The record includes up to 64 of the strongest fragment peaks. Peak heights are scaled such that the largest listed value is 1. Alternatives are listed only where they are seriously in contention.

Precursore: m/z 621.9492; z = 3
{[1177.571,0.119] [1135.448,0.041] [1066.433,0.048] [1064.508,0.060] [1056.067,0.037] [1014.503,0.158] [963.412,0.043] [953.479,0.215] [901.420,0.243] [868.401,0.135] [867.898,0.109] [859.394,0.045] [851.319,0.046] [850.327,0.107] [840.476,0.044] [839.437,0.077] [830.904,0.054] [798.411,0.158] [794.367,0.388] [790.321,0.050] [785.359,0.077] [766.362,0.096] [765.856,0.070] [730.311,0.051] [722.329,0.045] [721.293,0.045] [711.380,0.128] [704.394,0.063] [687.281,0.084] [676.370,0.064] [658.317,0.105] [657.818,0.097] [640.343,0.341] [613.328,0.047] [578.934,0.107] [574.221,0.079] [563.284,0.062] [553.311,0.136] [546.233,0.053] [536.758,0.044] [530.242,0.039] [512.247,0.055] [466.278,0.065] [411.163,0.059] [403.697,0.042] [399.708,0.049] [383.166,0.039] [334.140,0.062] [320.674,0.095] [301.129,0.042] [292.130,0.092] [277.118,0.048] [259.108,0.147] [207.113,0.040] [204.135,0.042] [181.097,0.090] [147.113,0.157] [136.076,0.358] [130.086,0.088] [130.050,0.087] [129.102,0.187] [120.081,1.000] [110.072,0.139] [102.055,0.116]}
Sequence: [Acetyl]-SFGSEHYLCSASSYRK (confidence 0.99)
Elemental formula: C81H118N22O27S; Mass error: +0.0 ppm; Explained intensity: 76%; Cleavages seen: 13 of 15; Source protein: Alpha-internexin (Ina, P46660); Species: Mus musculus; Neutral mass: 1862.826 Da; Stretches of unproven order: S4-E5, Y14-R15
Interpreted peaks: 147.11 [y1], 466.28 [y3], 553.31 [y4], 640.34 [y5], 320.67 [y5++], 711.38 [y6], 798.41 [y7], 399.71 [y7++], 901.42 [y8], 1014.50 [y9], 1177.57 [y10], 657.82 [y11++], 765.86 [y13++], 794.37 [y14++], 867.90 [y15++], 578.93 [y15+++], 130.05 [b1], 277.12 [b2], 334.14 [b3], 687.28 [b6], 963.41 [b8], 1066.43 [b9], 129.10 [y1-H2O], 130.09 [y1-NH3], 785.36 [y14-H2O++], 859.39 [y15-NH3++], 259.11 [b2-H2O], 1135.45 [b10-H2O], 102.06 [a1], 301.13 [int(HY)], 411.16 [int(GSEH)], 110.07 [imm. H], 120.08 [imm. F], 136.08 [imm. Y], 658.32 [y11++ iso1], 766.36 [y13++ iso1], 868.40 [y15++ iso1]
Probable second peptide in the scan: YQNYIMEGVK (2+), giving 292.13 [b2], 563.28 [y5], 676.37 [y6], 839.44 [y7], 953.48 [y8]

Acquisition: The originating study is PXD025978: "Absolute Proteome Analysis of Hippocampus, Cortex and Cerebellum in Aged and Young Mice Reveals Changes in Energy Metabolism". The sample originates from Mus musculus. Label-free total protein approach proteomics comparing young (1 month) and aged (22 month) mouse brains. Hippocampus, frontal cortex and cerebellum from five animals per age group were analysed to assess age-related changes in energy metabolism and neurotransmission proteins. Conditions of this sample: strain: C57BL/10J; extract: SDS lysate, MED FASP LysC and trypsin digest. Proteins were cut into peptides with trypsin. MS2 spectra: HCD, acquired on Q Exactive HF.